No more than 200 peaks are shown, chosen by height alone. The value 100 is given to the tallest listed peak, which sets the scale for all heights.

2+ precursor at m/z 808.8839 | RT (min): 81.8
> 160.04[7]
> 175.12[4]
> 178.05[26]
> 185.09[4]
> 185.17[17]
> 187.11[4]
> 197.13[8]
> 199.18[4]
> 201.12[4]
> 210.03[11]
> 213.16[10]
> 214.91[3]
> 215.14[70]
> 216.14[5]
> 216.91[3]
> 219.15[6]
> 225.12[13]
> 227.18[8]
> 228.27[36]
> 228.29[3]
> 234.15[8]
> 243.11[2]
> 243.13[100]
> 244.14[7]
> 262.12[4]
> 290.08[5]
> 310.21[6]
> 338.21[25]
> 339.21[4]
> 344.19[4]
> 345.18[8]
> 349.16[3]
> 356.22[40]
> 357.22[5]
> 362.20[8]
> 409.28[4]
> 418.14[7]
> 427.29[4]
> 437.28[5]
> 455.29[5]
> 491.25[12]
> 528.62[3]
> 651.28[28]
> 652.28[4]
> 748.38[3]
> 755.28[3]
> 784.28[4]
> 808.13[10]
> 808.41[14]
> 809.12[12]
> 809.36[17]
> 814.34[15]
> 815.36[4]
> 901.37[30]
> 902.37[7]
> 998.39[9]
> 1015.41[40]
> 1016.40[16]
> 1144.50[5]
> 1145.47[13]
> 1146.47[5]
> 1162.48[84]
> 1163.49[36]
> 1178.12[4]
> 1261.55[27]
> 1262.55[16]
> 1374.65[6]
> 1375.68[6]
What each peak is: y2 +SK 234.15, y3 +Q 362.20, y4 +E 491.25, y5 +C(cam) 651.28, y6 +Y 814.34, y7 +S 901.37, y8 +N 1015.41, y9 +F 1162.48, y10 +V 1261.55, y11 +L 1374.65, b2 +EL 243.13, b3 +L 356.22, b4 +V 455.29, y3-H2O 344.19, y3-NH3 345.18, y8-NH3 998.39, y9-NH3 1145.47, b2-H2O 225.12, b3-H2O 338.21, b4-H2O 437.28, a2 215.14, a4 427.29, int. LV-CO 185.17, int. LL-CO 199.18, int. LV 213.16, int. LL 227.18, int. FN 262.12, int. C(cam)E 290.08, int. C(cam)EQ 418.14, a2 isotope 216.14, b2 isotope 244.14, b3-H2O isotope 339.21, b3 isotope 357.22, y5 isotope 652.28, y7 isotope 902.37, y9-NH3 isotope 1146.47, y9 isotope 1163.49, y10 isotope 1262.55
Match: ELLVFNSYC(cam)EQSK [0.99]
Formula: C71H109N17O24S; Mass error: -1.2 ppm

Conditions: The sample originates from Temnothorax nylanderi. Protein cleavage by trypsin. Spectra from Q Exactive HF, fragmentation method HCD.